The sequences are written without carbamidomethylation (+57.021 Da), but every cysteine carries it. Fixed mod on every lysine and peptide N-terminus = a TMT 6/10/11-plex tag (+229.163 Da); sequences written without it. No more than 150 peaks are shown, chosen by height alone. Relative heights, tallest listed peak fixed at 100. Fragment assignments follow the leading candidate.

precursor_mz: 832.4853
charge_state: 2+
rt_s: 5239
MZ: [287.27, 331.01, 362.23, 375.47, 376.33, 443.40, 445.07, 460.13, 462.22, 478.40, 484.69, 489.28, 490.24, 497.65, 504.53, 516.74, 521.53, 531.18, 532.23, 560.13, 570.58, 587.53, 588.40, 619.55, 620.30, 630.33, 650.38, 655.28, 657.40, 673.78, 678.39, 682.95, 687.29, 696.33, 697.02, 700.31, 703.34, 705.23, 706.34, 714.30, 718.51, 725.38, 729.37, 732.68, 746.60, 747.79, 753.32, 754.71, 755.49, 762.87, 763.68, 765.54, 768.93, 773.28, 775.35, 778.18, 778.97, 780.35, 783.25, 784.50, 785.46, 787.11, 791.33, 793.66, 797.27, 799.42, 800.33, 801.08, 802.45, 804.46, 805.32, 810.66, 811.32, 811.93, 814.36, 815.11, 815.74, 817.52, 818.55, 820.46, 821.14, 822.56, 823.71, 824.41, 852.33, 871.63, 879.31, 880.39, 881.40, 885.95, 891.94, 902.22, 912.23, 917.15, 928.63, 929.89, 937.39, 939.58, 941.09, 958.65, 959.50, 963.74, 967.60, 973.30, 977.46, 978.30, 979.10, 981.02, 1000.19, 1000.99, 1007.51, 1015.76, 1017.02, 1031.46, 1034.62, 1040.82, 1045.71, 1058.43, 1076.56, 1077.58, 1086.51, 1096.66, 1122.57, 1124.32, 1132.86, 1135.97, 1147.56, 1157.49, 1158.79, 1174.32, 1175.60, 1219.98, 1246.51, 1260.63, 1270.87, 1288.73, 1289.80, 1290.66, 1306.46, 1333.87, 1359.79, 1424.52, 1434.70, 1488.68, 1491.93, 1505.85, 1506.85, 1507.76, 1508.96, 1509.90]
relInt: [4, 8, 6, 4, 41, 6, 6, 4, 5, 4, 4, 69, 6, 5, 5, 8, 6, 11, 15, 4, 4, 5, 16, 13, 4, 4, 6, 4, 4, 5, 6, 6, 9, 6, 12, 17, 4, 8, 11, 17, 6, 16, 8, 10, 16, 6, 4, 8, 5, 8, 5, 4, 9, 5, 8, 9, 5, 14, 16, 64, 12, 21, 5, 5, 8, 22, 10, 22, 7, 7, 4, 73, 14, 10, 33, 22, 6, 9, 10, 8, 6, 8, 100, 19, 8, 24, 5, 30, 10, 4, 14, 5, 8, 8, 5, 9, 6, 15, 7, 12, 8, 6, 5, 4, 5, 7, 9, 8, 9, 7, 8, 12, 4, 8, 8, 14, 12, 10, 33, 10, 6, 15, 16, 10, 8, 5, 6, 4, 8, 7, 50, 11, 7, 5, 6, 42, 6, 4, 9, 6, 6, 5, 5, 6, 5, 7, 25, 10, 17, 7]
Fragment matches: y1 = 376.33; y2 = 489.28; y2 M+1 = 490.24; b3 = 532.23; y3 = 588.40; a5 = 678.39; b5 = 706.34; b6-H2O = 775.35; y5 = 784.50; y5 M+1 = 785.46; precursor-H2O 2+ = 823.71; y6 = 871.63; b7 = 880.39; b7 M+1 = 881.40; y7 = 958.65; b8 = 977.46; y8 = 1045.71; b9-H2O = 1058.43; b9 = 1076.56; b9 M+1 = 1077.58; a10 = 1147.56; b10-H2O = 1157.49; b10 = 1175.60; b11 = 1288.73; b11 M+1 = 1289.80
Match: TNSSSSSPVVLK, 0.99
Molecular formula: C66[13C]8H128N16[15N]2O24 | Mass error: +0.2 ppm | Share of listed intensity explained: 35% | Cleavages seen: 9 of 11 | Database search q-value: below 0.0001 | Taxon: Homo sapiens | Order not shown by the fragments: T1-S3

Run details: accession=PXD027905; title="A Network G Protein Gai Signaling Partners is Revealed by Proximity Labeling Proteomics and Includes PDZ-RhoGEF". Organism of origin: Homo sapiens. Protease used: trypsin. Spectra from Orbitrap Fusion, fragmentation method CID. MS2 resolution: low (0.5 m/z tolerance).